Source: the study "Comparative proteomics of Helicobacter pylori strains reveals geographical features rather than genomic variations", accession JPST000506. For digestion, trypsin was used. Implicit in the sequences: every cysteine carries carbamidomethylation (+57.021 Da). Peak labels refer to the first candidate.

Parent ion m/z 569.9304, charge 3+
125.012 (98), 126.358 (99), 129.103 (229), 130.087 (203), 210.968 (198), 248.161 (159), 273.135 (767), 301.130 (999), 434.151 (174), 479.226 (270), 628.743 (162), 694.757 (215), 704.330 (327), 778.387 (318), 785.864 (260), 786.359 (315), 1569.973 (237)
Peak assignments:
- 248.161: y2 +TK
- 704.330: y13++
- 785.864: y14++ +Y
- 301.130: b2 +HY
- 129.103: y1-H2O
- 130.087: y1-NH3
- 273.135: a2
- 786.359: y14++ isotope
Likeliest peptide: HYTSAGVREPDSCTK, probability 60%; alternatively another sequence or form, probability 40%
Observed mass: 1706.769 Da